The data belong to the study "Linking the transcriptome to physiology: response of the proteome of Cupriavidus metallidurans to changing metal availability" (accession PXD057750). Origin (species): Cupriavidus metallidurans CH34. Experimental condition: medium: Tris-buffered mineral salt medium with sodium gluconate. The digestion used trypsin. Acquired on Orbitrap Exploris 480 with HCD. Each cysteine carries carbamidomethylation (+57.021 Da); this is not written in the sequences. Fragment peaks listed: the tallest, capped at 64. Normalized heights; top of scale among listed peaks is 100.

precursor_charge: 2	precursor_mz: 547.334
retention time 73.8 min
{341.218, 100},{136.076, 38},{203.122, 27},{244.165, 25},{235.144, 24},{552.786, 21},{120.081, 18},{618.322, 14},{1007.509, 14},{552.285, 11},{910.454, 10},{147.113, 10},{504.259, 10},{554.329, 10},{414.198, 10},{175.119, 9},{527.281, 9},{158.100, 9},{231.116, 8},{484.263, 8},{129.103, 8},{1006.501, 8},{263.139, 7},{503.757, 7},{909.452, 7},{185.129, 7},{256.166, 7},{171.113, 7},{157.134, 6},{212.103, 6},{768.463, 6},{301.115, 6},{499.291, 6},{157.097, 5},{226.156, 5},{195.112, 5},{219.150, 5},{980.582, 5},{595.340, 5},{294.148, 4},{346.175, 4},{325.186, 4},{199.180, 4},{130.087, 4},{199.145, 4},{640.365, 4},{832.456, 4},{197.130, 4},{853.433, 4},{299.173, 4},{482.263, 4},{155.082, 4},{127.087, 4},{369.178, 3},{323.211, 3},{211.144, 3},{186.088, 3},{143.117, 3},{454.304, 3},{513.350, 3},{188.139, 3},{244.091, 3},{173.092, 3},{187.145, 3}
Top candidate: IGQDILIPPK
ID confidence: 99%
Molecular formula: C51H88N12O14
Explained intensity: 35%
Cleavages seen: 9 of 9
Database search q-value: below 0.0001
Taxon: Cupriavidus metallidurans
Neutral mass: 1092.653 Da
Stretches of unproven order: none
Fragment ions:
129.103,y1-H2O
130.087,y1-NH3
143.117,a2
147.113,y1
171.113,b2
226.156,y2-H2O
244.165,y2
299.173,b3
301.115,GQD internal
341.218,y3
414.198,b4
454.304,y4
499.291,a5
527.281,b5
640.365,b6
980.582,y9